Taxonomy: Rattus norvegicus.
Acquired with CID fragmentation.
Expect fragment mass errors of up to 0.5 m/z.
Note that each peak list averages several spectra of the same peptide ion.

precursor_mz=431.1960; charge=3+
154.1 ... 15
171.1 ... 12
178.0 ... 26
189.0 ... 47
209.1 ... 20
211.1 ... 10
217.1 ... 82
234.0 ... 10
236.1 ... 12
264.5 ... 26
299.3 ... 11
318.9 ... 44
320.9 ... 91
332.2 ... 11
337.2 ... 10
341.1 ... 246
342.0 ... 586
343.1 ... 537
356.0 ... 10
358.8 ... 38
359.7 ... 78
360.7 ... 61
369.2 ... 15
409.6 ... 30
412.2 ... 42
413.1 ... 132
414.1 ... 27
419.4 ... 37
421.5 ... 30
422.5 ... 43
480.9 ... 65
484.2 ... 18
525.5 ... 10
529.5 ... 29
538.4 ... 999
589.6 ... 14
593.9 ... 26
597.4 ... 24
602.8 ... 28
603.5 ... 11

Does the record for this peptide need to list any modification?
No.

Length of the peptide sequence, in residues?
11 residues in total.

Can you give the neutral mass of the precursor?
1290.566 Da, calculated as (m/z − 1.00728) × 3.

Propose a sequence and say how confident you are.
SEDCFILDHGR [99%]

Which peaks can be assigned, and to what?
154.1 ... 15 ?
171.1 ... 12 ?
178.0 ... 26 ?
189.0 ... 47 a2
209.1 ... 20 ?
211.1 ... 10 ?
217.1 ... 82 b2
234.0 ... 10 ?
236.1 ... 12 ?
264.5 ... 26 ?
299.3 ... 11 ?
318.9 ... 44 ?
320.9 ... 91 y8^3
332.2 ... 11 ?
337.2 ... 10 ?
341.1 ... 246 ?
342.0 ... 586 ?
343.1 ... 537 ?
356.0 ... 10 ?
358.8 ... 38 ?
359.7 ... 78 ?
360.7 ... 61 ?
369.2 ... 15 ?
409.6 ... 30 ?
412.2 ... 42 ?
413.1 ... 132 ?
414.1 ... 27 ?
419.4 ... 37 ?
421.5 ... 30 ?
422.5 ... 43 ?
480.9 ... 65 y8^2
484.2 ... 18 ?
525.5 ... 10 ?
529.5 ... 29 ?
538.4 ... 999 y9^2
589.6 ... 14 ?
593.9 ... 26 ?
597.4 ... 24 y5
602.8 ... 28 y10^2
603.5 ... 11 ?

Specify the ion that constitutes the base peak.
For m/z 538.4, the assignment is y9^2: the last 9 residues (DCFILDHGR), charge 2+.

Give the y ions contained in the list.
y5, y8, y9 and y10.